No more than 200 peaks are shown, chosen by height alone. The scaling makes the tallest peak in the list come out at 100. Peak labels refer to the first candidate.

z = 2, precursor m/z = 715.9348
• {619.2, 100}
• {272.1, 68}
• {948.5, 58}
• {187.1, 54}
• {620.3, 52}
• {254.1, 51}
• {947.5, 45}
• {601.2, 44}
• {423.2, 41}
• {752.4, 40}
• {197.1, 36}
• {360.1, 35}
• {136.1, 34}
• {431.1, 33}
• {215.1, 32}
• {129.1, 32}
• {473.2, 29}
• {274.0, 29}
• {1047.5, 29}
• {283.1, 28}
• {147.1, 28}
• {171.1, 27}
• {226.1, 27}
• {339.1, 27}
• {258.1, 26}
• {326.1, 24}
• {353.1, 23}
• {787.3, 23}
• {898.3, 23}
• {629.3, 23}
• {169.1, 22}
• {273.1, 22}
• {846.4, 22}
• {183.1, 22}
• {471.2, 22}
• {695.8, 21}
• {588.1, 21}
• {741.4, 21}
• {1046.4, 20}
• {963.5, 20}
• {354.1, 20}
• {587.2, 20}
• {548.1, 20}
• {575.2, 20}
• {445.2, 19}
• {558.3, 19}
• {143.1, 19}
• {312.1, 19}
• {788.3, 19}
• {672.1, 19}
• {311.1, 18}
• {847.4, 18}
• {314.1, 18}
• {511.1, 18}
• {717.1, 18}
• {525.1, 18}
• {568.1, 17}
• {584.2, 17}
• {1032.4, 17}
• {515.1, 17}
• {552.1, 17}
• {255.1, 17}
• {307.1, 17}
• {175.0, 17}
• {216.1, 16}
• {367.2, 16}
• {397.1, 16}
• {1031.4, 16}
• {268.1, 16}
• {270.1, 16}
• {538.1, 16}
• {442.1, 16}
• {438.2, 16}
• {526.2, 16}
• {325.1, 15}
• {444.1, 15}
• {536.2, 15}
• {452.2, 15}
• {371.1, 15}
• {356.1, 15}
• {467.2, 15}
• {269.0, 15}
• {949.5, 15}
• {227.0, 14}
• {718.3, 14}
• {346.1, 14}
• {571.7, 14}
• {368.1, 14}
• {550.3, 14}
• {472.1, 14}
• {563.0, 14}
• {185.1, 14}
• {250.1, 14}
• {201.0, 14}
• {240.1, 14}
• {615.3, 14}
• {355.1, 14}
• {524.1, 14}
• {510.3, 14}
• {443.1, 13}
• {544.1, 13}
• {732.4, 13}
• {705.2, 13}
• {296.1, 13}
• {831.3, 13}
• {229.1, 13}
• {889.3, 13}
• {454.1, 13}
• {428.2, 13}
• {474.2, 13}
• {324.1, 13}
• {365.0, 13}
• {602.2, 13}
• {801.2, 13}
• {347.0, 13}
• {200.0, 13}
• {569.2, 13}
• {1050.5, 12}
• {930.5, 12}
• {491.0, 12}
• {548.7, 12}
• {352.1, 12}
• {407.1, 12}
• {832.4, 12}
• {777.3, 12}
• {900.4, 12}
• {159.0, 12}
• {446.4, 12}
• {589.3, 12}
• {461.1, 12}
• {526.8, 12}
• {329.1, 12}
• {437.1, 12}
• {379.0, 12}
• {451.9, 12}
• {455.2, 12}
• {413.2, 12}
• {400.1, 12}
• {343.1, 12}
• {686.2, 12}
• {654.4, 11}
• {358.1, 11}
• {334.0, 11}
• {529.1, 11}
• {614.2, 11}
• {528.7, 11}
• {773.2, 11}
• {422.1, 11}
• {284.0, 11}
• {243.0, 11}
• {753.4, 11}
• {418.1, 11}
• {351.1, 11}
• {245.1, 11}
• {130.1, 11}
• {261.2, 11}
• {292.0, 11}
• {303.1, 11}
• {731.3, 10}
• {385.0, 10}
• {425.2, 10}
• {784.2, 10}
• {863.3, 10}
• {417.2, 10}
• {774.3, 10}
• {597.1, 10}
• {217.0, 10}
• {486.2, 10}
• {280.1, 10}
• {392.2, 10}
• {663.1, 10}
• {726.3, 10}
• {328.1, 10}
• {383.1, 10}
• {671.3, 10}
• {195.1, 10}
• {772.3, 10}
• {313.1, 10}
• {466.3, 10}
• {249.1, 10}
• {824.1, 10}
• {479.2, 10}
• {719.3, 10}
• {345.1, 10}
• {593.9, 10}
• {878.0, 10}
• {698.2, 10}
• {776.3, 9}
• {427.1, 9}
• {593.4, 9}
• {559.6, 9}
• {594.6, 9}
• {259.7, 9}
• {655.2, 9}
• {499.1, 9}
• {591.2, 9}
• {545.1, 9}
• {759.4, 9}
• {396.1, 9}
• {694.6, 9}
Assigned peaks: 619.2 (y5), 272.1 (b3), 620.3 (y5 13C), 254.1 (b3-H2O), 947.5 (y8), 601.2 (y5-H2O), 423.2 (y3), 136.1 (imm(Y)), 129.1 (y1-H2O), 147.1 (y1), 171.1 (b2), 846.4 (y7), 143.1 (a2), 367.2 (b4-H2O), 732.4 (y6), 602.2 (y5-H2O 13C), 466.3 (b5-H2O)
Candidates:
  GLTLVTNLPVYIK (prob. 99%)
Modified residues: none | Formula: C68H115N15O18 | Monoisotopic mass: 1429.8545 Da | Backbone bonds with an ion: 8 of 12 | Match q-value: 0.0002 | Source protein: Uncharacterized protein (Tery_4120, Q10X96) | Location: 1041-1053 | Protein's organism: Trichodesmium erythraeum

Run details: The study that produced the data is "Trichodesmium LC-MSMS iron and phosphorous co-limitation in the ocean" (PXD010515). The biological material was derived from Trichodesmium erythraeum IMS101. The sample: strain: IMS101. Proteins were digested with trypsin. MS used: Orbitrap Fusion. Expect fragment mass errors of up to 0.5 m/z.